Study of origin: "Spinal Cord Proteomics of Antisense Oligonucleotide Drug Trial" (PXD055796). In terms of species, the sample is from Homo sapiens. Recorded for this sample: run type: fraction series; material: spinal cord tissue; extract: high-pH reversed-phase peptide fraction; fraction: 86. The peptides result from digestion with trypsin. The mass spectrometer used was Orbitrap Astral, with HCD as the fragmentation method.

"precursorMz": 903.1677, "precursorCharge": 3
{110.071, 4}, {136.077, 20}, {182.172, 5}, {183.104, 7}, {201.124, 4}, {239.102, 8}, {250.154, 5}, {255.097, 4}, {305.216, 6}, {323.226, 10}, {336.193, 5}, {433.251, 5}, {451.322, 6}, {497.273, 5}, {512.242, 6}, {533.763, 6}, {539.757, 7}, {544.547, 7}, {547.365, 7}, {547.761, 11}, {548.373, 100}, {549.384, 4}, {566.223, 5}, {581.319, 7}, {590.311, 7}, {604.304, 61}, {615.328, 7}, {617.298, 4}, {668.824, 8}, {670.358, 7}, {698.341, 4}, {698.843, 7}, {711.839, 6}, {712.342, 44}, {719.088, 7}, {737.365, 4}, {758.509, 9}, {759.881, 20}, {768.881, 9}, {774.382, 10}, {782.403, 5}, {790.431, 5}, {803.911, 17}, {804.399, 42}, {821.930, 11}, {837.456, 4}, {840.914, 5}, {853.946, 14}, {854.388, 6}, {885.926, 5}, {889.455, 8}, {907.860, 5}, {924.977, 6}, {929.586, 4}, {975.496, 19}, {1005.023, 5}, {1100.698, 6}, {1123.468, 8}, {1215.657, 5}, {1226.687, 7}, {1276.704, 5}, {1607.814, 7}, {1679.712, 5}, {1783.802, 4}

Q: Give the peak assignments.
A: y1 +K[TMTpro] = 451.322 | y2 +P = 548.373 | y4 +PI = 758.509 | y8 = 1100.698 | b6++ = 512.242 | b7++ +A = 547.761 | b8++ +I = 604.304 | b9++ +E = 668.824 | b10++ +S = 712.342 | b11++ +I = 768.881 | b12 +A = 1607.814 | b12++ = 804.399 | b13++ +V = 853.946 | b14++ +A = 889.455 | b15++ +A = 924.977 | b16++ +T = 975.496 | b11-H2O++ = 759.881 | internal SI = 201.124 | tag ion = 305.216

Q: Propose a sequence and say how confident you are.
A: [TMTpro]-RGTDEC[Carbamidomethyl]AIESIAVAATPIPK[TMTpro] - 99%

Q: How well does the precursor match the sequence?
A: Against the calculated m/z of 903.1697, the error is -2.2 ppm.

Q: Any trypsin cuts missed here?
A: 1 missed, following R1.

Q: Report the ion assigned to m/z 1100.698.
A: It is y8 at m/z 1100.698: the last 8 residues (VAATPIPK), charge 1+.

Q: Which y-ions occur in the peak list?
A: y1, y2, y4 and y8.